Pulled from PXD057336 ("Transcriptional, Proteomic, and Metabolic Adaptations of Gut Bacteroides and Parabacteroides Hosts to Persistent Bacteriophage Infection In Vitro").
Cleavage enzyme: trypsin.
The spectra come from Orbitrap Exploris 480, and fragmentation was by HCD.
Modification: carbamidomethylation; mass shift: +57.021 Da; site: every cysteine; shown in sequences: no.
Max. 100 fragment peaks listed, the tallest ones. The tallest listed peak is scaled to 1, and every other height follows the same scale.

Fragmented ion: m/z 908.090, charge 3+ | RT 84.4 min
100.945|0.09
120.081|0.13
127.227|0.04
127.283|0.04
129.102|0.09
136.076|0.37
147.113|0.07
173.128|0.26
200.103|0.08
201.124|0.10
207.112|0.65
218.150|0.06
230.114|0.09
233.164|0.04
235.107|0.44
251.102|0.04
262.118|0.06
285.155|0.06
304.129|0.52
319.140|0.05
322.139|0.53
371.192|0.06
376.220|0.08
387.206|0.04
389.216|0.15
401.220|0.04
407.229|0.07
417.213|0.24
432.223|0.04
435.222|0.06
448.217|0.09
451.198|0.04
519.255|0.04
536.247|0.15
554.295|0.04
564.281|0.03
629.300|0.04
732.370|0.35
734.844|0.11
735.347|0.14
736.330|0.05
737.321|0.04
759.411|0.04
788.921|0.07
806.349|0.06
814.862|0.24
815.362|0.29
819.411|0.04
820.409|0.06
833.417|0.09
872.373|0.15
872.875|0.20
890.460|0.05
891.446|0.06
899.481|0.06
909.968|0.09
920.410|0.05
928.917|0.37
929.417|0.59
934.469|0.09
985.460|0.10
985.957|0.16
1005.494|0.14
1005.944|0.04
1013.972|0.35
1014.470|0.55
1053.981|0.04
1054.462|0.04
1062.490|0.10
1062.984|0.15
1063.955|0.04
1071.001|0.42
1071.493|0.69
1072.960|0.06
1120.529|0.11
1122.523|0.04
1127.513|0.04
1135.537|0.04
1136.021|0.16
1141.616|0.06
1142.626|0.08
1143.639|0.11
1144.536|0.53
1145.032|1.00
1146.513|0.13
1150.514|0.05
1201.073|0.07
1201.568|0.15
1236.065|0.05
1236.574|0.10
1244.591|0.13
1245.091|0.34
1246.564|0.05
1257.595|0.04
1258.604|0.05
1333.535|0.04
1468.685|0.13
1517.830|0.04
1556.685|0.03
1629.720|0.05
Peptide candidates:
1. AYSIFNGILDCPNHDATTPVCGTAK	99%
Calculated mass: 2721.2527 Da
Intensity explained: 77%
Backbone bonds with an ion: 20 of 24
Peak assignments: y1 = 147.113 | y2 = 218.150 | y4 = 376.220 | y5 = 536.247 | y7 = 732.370 | y8 = 833.417 | y8++ = 417.213 | y9 = 934.469 | y10 = 1005.494 | y11 = 1120.529 | y12 = 1257.595 | y12++ = 629.300 | y14 = 1468.685 | y14++ = 734.844 | y15++ = 814.862 | y16++ = 872.373 | y17++ = 928.917 | y18++ = 985.460 | y19++ = 1013.972 | y20++ = 1071.001 | y21++ = 1144.536 | y22++ = 1201.073 | y23++ = 1244.591 | b2 = 235.107 | b3 = 322.139 | b4 = 435.222 | y1-H2O = 129.102 | y2-NH3 = 201.124 | y15-NH3++ = 806.349 | y17-NH3++ = 920.410 | y21-NH3++ = 1136.021 | y23-NH3++ = 1236.065 | b3-H2O = 304.129 | b5-H2O = 564.281 | b7-H2O = 735.347 | b7-NH3 = 736.330 | b11-H2O = 1236.574 | a2 = 207.112 | a4 = 407.229 | internal GTA = 230.114 | internal YS = 251.102 | internal FN = 262.118 | internal NGI = 285.155 | internal FNG = 319.140 | internal ATTP = 371.192 | internal IFNG = 432.223 | Imm-F = 120.081 | Imm-Y = 136.076 | y15++ 13C = 815.362 | y16++ 13C = 872.875 | y17++ 13C = 929.417 | y18++ 13C = 985.957 | y19++ 13C = 1014.470 | y21++ 13C = 1145.032 | y22++ 13C = 1201.568 | y23++ 13C = 1245.091 | y12 13C = 1258.604